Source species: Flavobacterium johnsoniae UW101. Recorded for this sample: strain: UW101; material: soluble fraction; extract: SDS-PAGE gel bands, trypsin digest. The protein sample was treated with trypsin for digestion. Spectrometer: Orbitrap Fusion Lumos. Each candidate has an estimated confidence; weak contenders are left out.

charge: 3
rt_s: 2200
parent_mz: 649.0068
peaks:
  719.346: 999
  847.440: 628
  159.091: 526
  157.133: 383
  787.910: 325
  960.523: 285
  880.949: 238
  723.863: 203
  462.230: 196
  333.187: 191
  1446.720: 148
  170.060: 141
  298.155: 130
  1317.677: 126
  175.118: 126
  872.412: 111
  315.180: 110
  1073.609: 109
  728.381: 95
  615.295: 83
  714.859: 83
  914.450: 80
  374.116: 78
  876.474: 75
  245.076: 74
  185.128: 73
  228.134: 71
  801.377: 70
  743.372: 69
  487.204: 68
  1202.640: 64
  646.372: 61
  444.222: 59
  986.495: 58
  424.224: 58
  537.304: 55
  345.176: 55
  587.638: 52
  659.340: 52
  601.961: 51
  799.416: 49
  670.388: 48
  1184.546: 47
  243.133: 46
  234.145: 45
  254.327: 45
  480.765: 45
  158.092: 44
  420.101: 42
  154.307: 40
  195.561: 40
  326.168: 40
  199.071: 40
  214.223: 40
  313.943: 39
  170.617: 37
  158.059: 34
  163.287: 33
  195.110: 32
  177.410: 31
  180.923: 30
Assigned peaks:
m/z 175.118: y1
m/z 333.187: y3
m/z 462.230: y4
m/z 719.346: y6
m/z 847.440: y7
m/z 424.224: y7^2+
m/z 960.523: y8
m/z 480.765: y8^2+
m/z 1073.609: y9
m/z 537.304: y9^2+
m/z 1202.640: y10
m/z 1317.677: y11
m/z 659.340: y11^2+
m/z 1446.720: y12
m/z 723.863: y12^2+
m/z 787.910: y13^2+
m/z 880.949: y14^2+
m/z 587.638: y14^3+
m/z 185.128: b2
m/z 743.372: b6
m/z 872.412: b7
m/z 158.092: y1-NH3
m/z 315.180: y3-H2O
m/z 444.222: y4-H2O
m/z 714.859: y12-H2O^2+
m/z 157.133: a2
m/z 243.133: int EL
m/z 245.076: int ED
m/z 374.116: int EDE
m/z 487.204: int EDEL
m/z 159.091: immonium W
Interpretation: AIWKEDELLKAWESAR, high, 99%
Modified residues: none; Chemical formula: C89H137N23O26; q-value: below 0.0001; Protein: Biotin carboxylase (Fjoh_0644, A5FM87); Location: 170-185; Species: Flavobacterium johnsoniae; Measured neutral mass: 1943.999 Da; Residues the ladder does not order: A1-I2, A11-W12, S14-A15